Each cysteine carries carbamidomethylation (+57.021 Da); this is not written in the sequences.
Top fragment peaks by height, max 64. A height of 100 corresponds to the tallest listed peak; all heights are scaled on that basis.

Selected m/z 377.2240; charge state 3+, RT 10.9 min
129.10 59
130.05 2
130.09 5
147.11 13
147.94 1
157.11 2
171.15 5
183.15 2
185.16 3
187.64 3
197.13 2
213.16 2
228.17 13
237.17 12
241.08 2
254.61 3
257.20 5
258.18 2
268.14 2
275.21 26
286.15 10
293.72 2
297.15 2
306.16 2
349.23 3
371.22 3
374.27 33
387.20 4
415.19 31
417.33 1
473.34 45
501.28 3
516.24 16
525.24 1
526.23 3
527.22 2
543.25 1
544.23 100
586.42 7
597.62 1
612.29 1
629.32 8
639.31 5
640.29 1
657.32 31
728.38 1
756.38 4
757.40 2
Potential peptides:
1. REEEIVVKK (confidence 99%)
Mods: none; Chemical formula: C49H88N14O16; Calculated mass: 1128.6503 Da; Bonds covered: 7 of 8; Precursor neutral mass: 1128.650 Da; Order not shown by the fragments: R1-E2
Fragment annotation:
129.10,y1-18
130.09,y1-17
147.11,y1
185.16,internal IV-28
187.64,y3^2
213.16,internal IV
228.17,internal VK
237.17,y4^2
257.20,y2-18
258.18,y2-17
268.14,b2-18
275.21,y2
286.15,b2
293.72,y5^2
349.23,y6-18^2
371.22,prec-18^3
374.27,y3
387.20,a3
415.19,b3
473.34,y4
516.24,a4
526.23,b4-18
544.23,b4
586.42,y5
629.32,a5
639.31,b5-18
640.29,b5-17
657.32,b5
756.38,b6

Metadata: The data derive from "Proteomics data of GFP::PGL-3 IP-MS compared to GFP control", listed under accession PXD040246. Source species: Caenorhabditis elegans. Sample details: material: embryos; treatment: heat stress (26 °C); extract: GFP-Trap immunoprecipitation. The peptides result from digestion with trypsin. Data were collected with HCD fragmentation on Orbitrap Exploris 480.